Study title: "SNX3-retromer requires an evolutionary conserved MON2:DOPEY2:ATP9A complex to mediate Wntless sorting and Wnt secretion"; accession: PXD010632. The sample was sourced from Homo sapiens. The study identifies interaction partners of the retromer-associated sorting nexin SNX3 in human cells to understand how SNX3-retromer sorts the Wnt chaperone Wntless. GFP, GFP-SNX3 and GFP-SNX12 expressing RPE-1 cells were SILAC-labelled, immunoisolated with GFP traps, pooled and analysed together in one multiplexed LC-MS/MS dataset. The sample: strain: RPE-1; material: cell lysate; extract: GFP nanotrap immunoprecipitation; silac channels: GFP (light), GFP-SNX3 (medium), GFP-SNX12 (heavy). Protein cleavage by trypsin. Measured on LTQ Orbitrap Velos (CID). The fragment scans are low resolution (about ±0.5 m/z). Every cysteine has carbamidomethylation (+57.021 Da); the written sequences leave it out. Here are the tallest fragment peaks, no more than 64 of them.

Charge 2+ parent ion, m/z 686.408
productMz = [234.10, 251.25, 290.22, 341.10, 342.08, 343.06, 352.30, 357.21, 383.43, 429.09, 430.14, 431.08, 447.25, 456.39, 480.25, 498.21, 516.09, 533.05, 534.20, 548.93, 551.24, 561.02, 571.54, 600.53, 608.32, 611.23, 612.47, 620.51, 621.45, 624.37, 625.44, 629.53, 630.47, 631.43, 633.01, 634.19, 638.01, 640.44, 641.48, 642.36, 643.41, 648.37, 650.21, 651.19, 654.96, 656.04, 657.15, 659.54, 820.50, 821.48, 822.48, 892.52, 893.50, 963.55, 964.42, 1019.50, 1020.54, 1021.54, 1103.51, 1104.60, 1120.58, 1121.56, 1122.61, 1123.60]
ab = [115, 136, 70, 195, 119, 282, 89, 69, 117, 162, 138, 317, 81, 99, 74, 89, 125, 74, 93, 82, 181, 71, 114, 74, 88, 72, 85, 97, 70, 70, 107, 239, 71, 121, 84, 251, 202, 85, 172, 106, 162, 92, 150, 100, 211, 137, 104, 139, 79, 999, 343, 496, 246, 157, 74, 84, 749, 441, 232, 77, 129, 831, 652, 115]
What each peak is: 498.21 y4, 611.23 y5 +I, 821.48 y7 +PI, 892.52 y8 +A, 963.55 y9 +A, 1020.54 y10 +G, 1121.56 y11 +T, 629.53 y12^2+ +K[Label:13C(6)15N(2)], 251.25 b2 +NK[Label:13C(6)15N(2)], 352.30 b3 +T, 551.24 b6 +GAA, 648.37 b7 +P, 234.10 b2-NH3, 534.20 b6-NH3, 822.48 y7 M+1, 893.50 y8 M+1, 964.42 y9 M+1, 1021.54 y10 M+1, 1122.61 y11 M+1
Best candidate: NK[Label:13C(6)15N(2)]TGAAPIIDVVR[Label:13C(6)15N(4)]
Confidence in the match: 99%
Modifications: a heavy SILAC label on K2 and a heavy SILAC label on R13 | Molecular formula: C47[13C]12H104N12[15N]6O18 | Bond coverage: 9 of 12 | Organism: Homo sapiens | Measured neutral mass: 1370.801 Da